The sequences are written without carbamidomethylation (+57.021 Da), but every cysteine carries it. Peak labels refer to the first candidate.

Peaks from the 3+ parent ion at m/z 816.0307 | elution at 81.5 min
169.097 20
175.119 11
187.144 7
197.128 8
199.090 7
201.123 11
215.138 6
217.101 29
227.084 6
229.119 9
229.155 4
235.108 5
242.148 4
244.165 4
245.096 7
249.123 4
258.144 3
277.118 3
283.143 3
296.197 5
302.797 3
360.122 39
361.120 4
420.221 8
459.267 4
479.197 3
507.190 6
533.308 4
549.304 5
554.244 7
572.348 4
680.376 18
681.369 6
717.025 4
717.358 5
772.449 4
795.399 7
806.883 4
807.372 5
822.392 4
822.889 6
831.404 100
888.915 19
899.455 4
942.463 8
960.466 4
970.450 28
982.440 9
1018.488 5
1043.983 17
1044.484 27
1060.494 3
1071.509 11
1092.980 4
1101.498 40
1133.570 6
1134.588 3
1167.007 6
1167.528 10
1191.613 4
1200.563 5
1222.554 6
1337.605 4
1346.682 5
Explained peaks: 169.097 internal-PA, 175.119 y1, 201.123 internal-IS, 217.101 a2, 227.084 b2-H2O, 245.096 b2, 249.123 internal-EF-CO, 258.144 internal-ISG, 277.118 internal-EF, 360.122 b3, 420.221 y4, 479.197 a4, 507.190 b4, 533.308 y5, 680.376 y6, 795.399 y7, 822.392 y14-H2O++, 822.889 y14-NH3++, 831.404 y14++, 888.915 y15++, 942.463 y8, 970.450 y16++, 1043.983 y17++, 1044.484 y17++ isotope, 1071.509 y9, 1092.980 y18-NH3++, 1101.498 y18++, 1167.007 y19++, 1200.563 y10, 1337.605 y11
Top candidate: (ac)-AMDFYDPARHEEFDFISGTR
Probability correct: 0.85
Mods: acetylation on the N-terminus
Elemental formula: C109H152N28O35S
Calculated mass: 2445.0696 Da
Share of listed intensity explained: 73%
Cleavages seen: 15 of 19
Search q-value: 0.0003
Residues the ladder does not order: P7-R9, S17-T19

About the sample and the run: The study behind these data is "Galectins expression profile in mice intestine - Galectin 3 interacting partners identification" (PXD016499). Species sampled: Mus musculus. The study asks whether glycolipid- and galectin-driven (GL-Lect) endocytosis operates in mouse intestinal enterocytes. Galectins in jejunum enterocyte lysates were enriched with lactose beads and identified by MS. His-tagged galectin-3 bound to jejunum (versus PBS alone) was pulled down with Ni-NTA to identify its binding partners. Digest: trypsin. Fragmentation by HCD.